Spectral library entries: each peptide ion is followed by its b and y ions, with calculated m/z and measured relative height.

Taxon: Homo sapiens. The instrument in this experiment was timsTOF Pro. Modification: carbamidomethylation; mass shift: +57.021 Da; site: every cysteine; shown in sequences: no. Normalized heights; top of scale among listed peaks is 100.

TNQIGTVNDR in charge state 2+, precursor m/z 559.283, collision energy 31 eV
216.098;24(b2) 290.146;13(y2) 344.156;11(b3) 404.189;9(y3)
457.241;14(b4) 503.257;27(y4) 604.305;26(y5) 661.326;100(y6)
774.410;24(y7) 902.469;14(y8) 1016.512;4(y9)

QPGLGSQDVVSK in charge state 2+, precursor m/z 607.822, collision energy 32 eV
396.224;86(b4) 547.309;63(y5) 675.367;36(y6) 762.399;48(y7)
783.363;62(b8) 819.421;69(y8) 932.505;100(y9) 989.526;74(y10)

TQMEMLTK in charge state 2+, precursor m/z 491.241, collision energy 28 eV
248.160;20(y2) 361.245;26(y3) 492.285;13(y4) 621.328;31(y5)
734.321;10(b6) 752.368;100(y6) 880.427;17(y7)

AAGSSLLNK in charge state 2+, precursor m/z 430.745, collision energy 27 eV
261.156;48(y2) 374.240;100(y3) 574.356;50(y5) 661.388;70(y6)
718.409;64(y7) 789.446;50(y8)

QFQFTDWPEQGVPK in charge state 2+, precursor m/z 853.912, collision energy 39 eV
343.234;49(y3) 528.314;13(y5) 551.261;66(b4) 652.309;11(b5)
657.357;77(y6) 754.409;100(y7) 767.336;39(b6) 940.489;27(y8)
953.415;54(b7) 1055.516;53(y9) 1303.632;19(y11)

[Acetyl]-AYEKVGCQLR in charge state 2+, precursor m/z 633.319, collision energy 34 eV
277.118;41(b2) 406.161;91(b3) 534.256;43(b4) 576.292;65(y4)
633.314;51(y5) 633.324;54(b5) 732.382;45(y6) 860.477;36(y7)
989.520;100(y8)